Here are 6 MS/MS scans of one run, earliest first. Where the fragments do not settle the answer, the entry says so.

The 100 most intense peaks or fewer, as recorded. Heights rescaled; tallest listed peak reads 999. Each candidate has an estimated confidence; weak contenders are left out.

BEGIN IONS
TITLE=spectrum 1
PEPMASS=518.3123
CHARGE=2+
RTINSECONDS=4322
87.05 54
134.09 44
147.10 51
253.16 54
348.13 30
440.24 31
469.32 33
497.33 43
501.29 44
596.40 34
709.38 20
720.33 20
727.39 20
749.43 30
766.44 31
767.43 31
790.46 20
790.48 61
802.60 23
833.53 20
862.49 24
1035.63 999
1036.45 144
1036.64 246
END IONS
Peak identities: 440.24 [y3 +H[+57.0215]AR] | 766.44 [y7] | 497.33 [b5] | 596.40 [b6 +V] | 790.48 [b7 +H[+57.0215]] | 749.43 [y7-NH3] | 253.16 [b2-NH3] | 1035.63 [precursor] | 1036.64 [precursor iso1]
Likeliest peptide: LRGGIVH[+57.0215]AR [40%] / none of these [60%]
Precursor neutral mass: 1034.610 Da

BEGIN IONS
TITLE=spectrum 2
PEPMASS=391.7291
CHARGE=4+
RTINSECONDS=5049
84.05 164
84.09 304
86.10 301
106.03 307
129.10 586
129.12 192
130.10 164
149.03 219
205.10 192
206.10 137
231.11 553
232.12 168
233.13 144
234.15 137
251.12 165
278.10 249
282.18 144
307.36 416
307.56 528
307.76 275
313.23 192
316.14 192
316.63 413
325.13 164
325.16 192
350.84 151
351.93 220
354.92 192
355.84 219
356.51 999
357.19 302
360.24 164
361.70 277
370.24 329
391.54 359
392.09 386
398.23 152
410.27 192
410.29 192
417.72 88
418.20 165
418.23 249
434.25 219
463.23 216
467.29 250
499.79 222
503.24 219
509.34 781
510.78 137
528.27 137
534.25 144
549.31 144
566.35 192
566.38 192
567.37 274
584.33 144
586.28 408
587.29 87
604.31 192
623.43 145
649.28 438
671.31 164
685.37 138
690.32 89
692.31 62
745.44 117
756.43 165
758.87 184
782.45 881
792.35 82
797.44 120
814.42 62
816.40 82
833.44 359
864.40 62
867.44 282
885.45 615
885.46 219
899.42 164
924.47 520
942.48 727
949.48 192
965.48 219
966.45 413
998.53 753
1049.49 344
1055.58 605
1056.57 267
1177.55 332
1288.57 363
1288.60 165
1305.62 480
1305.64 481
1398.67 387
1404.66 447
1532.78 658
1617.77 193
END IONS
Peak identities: 360.24 [y2 +K[+57.0215]R] | 584.33 [y4 +SH] | 685.37 [y5 +T] | 942.48 [y7 +EQ] | 528.27 [y8^2+ +I] | 313.23 [b3 +KIA] | 410.27 [b4 +P] | 509.34 [b5 +V] | 924.47 [y7-H2O] | 463.23 [y7-NH3^2+] | 782.45 [precursor^2+]
Likeliest peptide: KIAPVIEQTSHK[+57.0215]R [35%] / none of these [65%]
Precursor neutral mass: 1562.887 Da

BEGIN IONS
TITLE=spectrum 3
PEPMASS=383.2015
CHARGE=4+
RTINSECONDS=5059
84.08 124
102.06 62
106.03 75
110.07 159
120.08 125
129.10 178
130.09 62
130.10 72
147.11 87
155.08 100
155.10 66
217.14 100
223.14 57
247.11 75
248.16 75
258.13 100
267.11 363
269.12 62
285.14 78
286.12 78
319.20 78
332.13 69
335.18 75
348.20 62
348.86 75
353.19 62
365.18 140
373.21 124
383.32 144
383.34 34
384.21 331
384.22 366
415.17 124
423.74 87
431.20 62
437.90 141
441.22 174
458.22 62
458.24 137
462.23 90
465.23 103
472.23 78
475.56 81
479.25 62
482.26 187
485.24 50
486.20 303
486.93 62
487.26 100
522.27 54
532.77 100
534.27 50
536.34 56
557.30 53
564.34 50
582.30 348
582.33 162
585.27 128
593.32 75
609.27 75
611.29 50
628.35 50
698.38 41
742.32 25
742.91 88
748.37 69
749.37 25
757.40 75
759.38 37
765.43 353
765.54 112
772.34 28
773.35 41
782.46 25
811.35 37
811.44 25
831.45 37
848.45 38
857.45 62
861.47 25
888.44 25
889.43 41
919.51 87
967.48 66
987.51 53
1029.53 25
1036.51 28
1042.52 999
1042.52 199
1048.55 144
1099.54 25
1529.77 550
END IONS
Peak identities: 147.11 [y1 +K] | 248.16 [y2 +T] | 319.20 [y3 +A] | 482.26 [y4 +Y] | 748.37 [y6 +HE] | 373.21 [y9^3+ +KQL] | 437.90 [y10^3+ +H[+57.0215]] | 486.93 [y11^3+ +F] | 335.18 [b5^2+] | 919.51 [b7 +LH] | 1048.55 [b8 +E] | 130.09 [y1-NH3] | 465.23 [y4-NH3] | 102.06 [imm E] | 110.07 [imm H] | 120.08 [imm F] | 749.37 [y6 iso1]
Likeliest peptide: AFH[+57.0215]KQLHEYATK [15%] / [+57.0215]-AFHKQLHEYATK [10%] / AFHK[+57.0215]QLHEYATK [5%] / none of these [70%]
The fragments leave the site open.
Precursor neutral mass: 1528.777 Da

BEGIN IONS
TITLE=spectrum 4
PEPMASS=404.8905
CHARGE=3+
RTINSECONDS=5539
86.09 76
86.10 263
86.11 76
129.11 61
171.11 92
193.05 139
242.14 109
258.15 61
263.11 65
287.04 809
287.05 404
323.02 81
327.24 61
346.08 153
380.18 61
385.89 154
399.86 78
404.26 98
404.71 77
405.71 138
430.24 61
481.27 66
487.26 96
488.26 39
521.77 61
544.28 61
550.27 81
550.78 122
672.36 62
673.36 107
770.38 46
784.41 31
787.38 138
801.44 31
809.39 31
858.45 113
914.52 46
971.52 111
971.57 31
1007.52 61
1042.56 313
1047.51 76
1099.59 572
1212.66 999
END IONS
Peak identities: 487.26 [y4] | 672.36 [y5 +K[+57.0215]] | 787.38 [y6 +D] | 858.45 [y7 +A] | 971.52 [y8 +L] | 1042.56 [y9 +A] | 1099.59 [y10 +G] | 171.11 [b2 +IG] | 258.15 [y2-H2O] | 770.38 [y6-NH3] | 1212.66 [precursor] | 86.09 [imm L/I] | 488.26 [y4 iso1]
Likeliest peptide: IGALADK[+57.0215]PNEK [50%] / IGALAD[+57.0215]KPNEK [5%] / none of these [45%]
The fragments leave the site open.
Precursor neutral mass: 1211.650 Da

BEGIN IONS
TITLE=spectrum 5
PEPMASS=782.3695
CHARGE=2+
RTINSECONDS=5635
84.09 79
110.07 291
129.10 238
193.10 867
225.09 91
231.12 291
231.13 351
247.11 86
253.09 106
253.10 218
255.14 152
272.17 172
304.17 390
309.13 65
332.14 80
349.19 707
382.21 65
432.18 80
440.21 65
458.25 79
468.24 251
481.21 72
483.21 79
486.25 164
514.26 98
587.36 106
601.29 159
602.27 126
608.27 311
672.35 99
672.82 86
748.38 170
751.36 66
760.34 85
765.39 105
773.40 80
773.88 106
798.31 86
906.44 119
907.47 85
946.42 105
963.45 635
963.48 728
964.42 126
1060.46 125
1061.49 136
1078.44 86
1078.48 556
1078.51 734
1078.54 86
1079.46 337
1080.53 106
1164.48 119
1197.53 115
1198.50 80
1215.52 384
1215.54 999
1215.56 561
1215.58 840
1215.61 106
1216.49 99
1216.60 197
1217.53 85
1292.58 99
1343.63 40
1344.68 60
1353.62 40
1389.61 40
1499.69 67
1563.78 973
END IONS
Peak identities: 272.17 [y2 +PR] | 514.26 [y4 +NQ] | 748.38 [y6 +SF] | 906.44 [y8 +GT] | 963.45 [y9 +G] | 1078.48 [y10 +D] | 1215.54 [y11 +H] | 608.27 [y11^2+] | 1343.63 [y12 +K] | 349.19 [b2 +[+57.0215]-YK] | 486.25 [b3 +H] | 1164.48 [b10] | 1292.58 [b11 +Q] | 1389.61 [b12 +P] | 255.14 [y2-NH3] | 946.42 [y9-NH3] | 1060.46 [y10-H2O] | 1197.53 [y11-H2O] | 1198.50 [y11-NH3] | 468.24 [b3-H2O] | 193.10 [a1] | 458.25 [a3] | 110.07 [imm H]
Likeliest peptide: [+57.0215]-YKHDGGTSFNQPR [75%] / YK[+57.0215]HDGGTSFNQPR [10%]
The fragments leave the site open.
Precursor neutral mass: 1562.724 Da

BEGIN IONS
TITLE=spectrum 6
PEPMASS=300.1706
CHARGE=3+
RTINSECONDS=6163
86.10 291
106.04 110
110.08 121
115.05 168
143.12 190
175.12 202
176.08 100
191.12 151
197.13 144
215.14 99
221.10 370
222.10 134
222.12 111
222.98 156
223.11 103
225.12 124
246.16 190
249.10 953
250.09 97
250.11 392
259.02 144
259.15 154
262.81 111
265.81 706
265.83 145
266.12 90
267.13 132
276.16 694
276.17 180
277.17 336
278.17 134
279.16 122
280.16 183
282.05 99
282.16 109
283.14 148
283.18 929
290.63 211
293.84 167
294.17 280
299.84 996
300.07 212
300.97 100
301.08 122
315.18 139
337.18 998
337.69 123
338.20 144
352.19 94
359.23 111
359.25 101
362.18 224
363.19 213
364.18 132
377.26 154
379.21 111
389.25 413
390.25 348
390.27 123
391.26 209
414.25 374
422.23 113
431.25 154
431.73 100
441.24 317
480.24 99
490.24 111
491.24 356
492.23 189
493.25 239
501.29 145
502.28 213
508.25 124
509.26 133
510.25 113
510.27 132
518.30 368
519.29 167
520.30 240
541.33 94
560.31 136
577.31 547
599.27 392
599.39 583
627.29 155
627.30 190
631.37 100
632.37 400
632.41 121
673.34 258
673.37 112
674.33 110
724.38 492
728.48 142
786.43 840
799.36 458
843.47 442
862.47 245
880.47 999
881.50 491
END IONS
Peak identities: 175.12 [y1 +R] | 276.16 [y2 +T] | 389.25 [y3 +L] | 518.30 [y4 +E] | 631.37 [y5 +L] | 266.12 [b2 +QH] | 379.21 [b3 +L] | 508.25 [b4 +E] | 249.10 [b2-NH3] | 362.18 [b3-NH3] | 490.24 [b4-H2O] | 509.26 [b4 iso1] | 632.37 [y5 iso1]
Likeliest peptide: QHLELTR selected as M+2 [70%] / none of these [30%]
Precursor neutral mass: 897.490 Da (M+2 peak)

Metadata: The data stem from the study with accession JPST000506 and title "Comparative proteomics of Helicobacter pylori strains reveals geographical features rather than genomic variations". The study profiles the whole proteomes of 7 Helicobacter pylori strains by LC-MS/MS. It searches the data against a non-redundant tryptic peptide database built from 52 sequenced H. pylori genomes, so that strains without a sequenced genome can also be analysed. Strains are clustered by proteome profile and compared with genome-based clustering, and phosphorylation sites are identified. Bacterial cell lysates digested with trypsin, with phosphopeptide analysis; LC-MS/MS on Q Exactive and TripleTOF 5600 instruments. Sample details: organism: Helicobacter pylori. The protease used was trypsin.